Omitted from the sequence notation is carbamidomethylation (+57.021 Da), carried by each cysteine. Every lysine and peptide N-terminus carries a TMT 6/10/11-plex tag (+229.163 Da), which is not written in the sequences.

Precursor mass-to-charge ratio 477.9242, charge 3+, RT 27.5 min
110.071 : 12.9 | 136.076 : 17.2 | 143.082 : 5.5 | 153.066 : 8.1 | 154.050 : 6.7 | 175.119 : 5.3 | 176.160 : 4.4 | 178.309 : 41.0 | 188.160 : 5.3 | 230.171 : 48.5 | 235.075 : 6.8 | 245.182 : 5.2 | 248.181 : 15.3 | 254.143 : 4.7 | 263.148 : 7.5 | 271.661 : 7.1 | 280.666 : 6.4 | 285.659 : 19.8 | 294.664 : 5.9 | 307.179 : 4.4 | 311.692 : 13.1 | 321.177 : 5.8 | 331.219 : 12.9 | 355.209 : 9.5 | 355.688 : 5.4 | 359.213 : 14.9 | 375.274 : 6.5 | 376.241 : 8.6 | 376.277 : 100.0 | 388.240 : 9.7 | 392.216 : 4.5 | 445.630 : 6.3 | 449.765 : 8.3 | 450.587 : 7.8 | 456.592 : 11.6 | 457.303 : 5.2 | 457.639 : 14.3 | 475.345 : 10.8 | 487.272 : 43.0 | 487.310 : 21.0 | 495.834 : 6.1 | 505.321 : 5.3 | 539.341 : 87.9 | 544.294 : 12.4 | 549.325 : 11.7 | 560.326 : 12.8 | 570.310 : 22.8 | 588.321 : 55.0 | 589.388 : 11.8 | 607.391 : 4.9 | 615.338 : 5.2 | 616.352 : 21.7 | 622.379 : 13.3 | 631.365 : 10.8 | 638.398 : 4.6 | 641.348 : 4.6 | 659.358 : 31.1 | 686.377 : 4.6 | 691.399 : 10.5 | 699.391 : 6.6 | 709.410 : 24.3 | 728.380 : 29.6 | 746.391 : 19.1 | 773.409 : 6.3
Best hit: EQTASM[+15.9949]YK, high
Modifications: oxidation on M6 | Chemical formula: C56[13C]8H104N12[15N]2O20S | Monoisotopic mass: 1430.7481 Da | Error: +1.9 ppm | Explained intensity: 59% | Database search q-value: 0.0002 | Protein match: ERBB-3 BINDING PROTEIN 1 (EBP1, Q96327) | Observed mass: 1430.751 Da | Order not shown by the fragments: none
Labelled peaks: 136.076 (immonium Y) | 230.171 (intact tag) | 235.075 (internal SM[+15.9949]) | 331.219 (a_1) | 359.213 (b_1) | 376.277 (y_1) | 456.592 (p-CH4SO 3+) | 487.272 (b_2) | 539.341 (y_2) | 560.326 (a_3) | 570.310 (b_3-H2O) | 588.321 (b_3) | 622.379 (y_3-CH4SO) | 631.365 (a_4) | 641.348 (b_4-H2O) | 659.358 (b_4) | 686.377 (y_3) | 709.410 (y_4-CH4SO) | 728.380 (b_5-H2O) | 746.391 (b_5) | 773.409 (y_4)

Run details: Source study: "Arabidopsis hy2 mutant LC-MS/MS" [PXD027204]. The analysed material came from Arabidopsis thaliana. The study asks how the phytochromobilin synthase gene HY2 takes part in the salt stress response of Arabidopsis. Seedlings of wild type (Col-4) and the hy2 mutant were treated with 200 mM NaCl or water (mock) for 5 h. Proteins were compared by TMT6-labelled quantitative proteomics with peptide pre-fractionation. Seedlings lysed in urea/SDS buffer, FASP digestion, TMT6 labelling, offline pre-fractionation on Ultimate 3000, nano-LC-MS/MS on Orbitrap Fusion Lumos with EASY-nLC; Proteome Discoverer 2.1 and Scaffold Q+. Conditions of this sample: strain: Col-4; material: seedlings; genotype: wild type; medium: half-strength Murashige and Skoog, 1% sucrose, agar; fraction: 5. Enzymatic digestion was performed using trypsin. The peptide ions were fragmented by HCD; the mass spectrometer was Orbitrap Fusion Lumos.